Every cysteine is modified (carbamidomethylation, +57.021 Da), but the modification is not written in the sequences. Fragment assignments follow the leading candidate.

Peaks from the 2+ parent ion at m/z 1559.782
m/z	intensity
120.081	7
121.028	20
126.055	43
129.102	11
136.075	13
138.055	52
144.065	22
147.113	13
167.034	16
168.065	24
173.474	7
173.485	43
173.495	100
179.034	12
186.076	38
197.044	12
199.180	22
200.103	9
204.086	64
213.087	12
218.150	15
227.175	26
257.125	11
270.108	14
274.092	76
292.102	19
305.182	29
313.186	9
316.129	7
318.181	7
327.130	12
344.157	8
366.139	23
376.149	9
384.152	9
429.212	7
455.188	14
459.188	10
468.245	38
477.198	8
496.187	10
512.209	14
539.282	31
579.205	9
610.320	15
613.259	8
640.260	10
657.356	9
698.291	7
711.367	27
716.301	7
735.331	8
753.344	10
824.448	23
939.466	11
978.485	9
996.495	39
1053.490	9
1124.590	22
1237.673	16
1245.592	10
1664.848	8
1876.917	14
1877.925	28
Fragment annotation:
- y10, 996.495
- y4, 468.245
- y5, 539.282
- y3, 305.182
- y17 M+1, 1877.925
- y7, 711.367
- b2, 227.175
- y8, 824.448
- y11, 1124.590
- a2, 199.180
- y12, 1237.673
- y6, 610.320
- y2, 218.150
- int. GPD, 270.108
- int. PDNQ, 455.188
- y17, 1876.917
- y1, 147.113
- imm(Y), 136.075
- int. PDN, 327.130
- y9, 939.466
- y1-H2O, 129.102
- int. AQG, 257.125
- int. PDYTY, 640.260
- int. PDYTYL, 753.344
- y10-H2O, 978.485
- int. LAQ, 313.186
- int. PDY, 376.149
- int. GPDN, 384.152
- y15, 1664.848
- int. NQT, 344.157
- int. TPDY, 477.198
- imm(F), 120.081
Peptide: ILAQGFGPDNQTPDYTYLKGDITAAYSAK
Chance of being right: 99%
PTMs: none; Elemental formula: C141H212N34O46; Calculated mass: 3117.5295 Da; Intensity explained: 43%; Bond coverage: 15 of 28; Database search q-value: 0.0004; Precursor neutral mass: 3117.549 Da; Order not shown by the fragments: A3-T12, P13-D14, Y15-Y17

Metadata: Protein digestion was performed with trypsin. The instrument in this experiment was Orbitrap Fusion; ions were fragmented by HCD.